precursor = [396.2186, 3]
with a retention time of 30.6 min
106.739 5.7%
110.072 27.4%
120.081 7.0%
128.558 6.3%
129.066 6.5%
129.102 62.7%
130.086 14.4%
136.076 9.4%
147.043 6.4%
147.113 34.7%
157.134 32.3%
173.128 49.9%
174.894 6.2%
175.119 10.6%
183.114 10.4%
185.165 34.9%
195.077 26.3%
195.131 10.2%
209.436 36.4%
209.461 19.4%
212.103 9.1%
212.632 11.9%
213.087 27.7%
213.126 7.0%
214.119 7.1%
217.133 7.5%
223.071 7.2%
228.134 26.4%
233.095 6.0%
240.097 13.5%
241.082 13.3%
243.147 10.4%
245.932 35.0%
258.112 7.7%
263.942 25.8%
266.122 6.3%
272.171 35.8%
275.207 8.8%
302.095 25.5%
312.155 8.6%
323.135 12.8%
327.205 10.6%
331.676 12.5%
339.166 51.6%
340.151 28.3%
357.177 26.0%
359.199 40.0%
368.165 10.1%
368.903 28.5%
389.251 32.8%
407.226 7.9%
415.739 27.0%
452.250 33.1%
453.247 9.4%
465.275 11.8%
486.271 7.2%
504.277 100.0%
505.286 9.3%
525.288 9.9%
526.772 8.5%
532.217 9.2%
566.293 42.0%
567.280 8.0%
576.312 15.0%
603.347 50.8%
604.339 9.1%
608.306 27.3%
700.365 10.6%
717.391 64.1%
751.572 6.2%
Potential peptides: {"QEVINVDNKK": "very high"}
Modified residues: none; Monoisotopic mass: 1185.6354 Da; Mass error: -1.2 ppm; Matched intensity: 53%; Observed mass: 1185.634 Da
Marked peaks:
147.113 y(1)
275.207 y(2)
389.251 y(3)
195.131 y(3)^2+
504.277 y(4)
603.347 y(5)
717.391 y(6)
359.199 y(6)^2+
415.739 y(7)^2+
465.275 y(8)^2+
258.112 b(2)
357.177 b(3)
129.102 y(1)-H2O
130.086 y(1)-NH3
486.271 y(4)-H2O
700.365 y(6)-NH3
407.226 y(7)-NH3^2+
240.097 b(2)-H2O
241.082 b(2)-NH3
339.166 b(3)-H2O
340.151 b(3)-NH3
452.250 b(4)-H2O
566.293 b(5)-H2O
567.280 b(5)-NH3
214.119 internal NV
228.134 internal IN
243.147 internal NK
327.205 internal VIN

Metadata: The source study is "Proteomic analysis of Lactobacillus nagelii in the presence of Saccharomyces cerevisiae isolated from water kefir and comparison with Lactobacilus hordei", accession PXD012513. Conditions of this sample: organism: Liquorilactobacillus hordei; strain: TMW 1.1822; material: whole culture cells; treatment: none (single culture); time: 10 hour; medium: water kefir medium. Proteolysis: trypsin. Acquired on Q Exactive HF with HCD.